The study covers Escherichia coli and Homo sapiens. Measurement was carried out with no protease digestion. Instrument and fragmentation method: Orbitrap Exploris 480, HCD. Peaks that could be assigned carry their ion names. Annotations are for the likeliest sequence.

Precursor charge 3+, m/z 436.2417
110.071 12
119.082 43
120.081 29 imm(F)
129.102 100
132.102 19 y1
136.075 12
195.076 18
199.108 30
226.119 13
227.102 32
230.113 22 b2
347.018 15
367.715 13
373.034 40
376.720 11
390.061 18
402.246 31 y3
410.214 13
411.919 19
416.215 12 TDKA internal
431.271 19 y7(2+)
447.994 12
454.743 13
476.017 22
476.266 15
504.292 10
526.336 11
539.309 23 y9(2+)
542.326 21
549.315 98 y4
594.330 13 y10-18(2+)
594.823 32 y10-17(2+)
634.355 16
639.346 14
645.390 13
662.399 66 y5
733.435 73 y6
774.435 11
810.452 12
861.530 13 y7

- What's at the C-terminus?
  The residue is leucine or isoleucine (L/I).

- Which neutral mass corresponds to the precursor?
  Multiplying (m/z − 1.00728) by 3 gives a neutral mass of 1305.703 Da.

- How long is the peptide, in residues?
  It has 11 residues.

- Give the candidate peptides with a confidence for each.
  TQTDKALFNRL (very strong, 99%)

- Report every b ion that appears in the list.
  b2.

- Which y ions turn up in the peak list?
  y1, y3, y4, y5, y6, y7 and y9.

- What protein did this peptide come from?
  C-1-tetrahydrofolate synthase, cytoplasmic (MTHFD1, P11586, Homo sapiens), residues 469 to 479.